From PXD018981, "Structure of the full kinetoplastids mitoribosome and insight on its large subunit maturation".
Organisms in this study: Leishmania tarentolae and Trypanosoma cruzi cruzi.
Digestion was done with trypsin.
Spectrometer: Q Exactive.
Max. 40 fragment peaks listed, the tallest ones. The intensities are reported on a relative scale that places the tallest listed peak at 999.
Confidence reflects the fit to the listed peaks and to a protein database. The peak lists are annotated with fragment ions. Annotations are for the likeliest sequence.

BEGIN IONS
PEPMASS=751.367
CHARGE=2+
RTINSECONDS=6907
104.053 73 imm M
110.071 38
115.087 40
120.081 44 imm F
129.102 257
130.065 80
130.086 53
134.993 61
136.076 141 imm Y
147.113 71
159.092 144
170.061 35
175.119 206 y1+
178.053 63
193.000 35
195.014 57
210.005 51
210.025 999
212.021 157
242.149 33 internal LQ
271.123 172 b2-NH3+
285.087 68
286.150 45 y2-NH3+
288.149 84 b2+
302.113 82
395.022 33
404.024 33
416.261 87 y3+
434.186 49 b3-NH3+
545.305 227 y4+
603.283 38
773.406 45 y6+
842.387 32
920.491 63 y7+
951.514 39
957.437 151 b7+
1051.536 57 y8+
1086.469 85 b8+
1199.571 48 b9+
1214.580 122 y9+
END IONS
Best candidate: MRYMFIDELQR
Probability correct: 99%
Mods: none; Formula: C66H104N18O18S2; Monoisotopic mass: 1500.7217 Da; Backbone bonds with an ion: 8 of 10; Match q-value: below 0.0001; Stretches of unproven order: M1-R2, I6-D7